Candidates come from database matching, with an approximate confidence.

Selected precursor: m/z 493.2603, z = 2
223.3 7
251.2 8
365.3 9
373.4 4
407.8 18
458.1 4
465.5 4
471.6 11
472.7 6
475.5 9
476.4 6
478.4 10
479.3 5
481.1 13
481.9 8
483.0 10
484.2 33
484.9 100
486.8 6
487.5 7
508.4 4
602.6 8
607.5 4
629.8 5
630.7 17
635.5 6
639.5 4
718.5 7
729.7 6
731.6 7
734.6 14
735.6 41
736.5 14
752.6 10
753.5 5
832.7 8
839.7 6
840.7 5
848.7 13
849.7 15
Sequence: HIQEMLSK
Confidence in the match: 99%
Alternatives: -
Mods: none; Precursor error: -0.2 ppm; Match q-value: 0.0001
Assignments:
ion	m/z
y4+	478.4
y5+	607.5
y6+	735.6
y7+	848.7
b2+	251.2
b4+	508.4
b5+	639.5
b6+	752.6
b7+	839.7
y6-NH3+	718.5
b6-H2O+	734.6
a2+	223.3
precursor-H2O++	484.2
y6+ 13C	736.5
b6+ 13C	753.5

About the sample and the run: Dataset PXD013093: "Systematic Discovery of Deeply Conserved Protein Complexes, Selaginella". The sample was prepared from Selaginella moellendorffii. Sample details: run type: fraction series; material: green tissue; extract: native protein extract, size exclusion chromatography; fraction: SEC fraction 20. Proteolysis: trypsin. Instrument for these spectra: Orbitrap Fusion Lumos. Expect fragment mass errors of up to 0.5 m/z.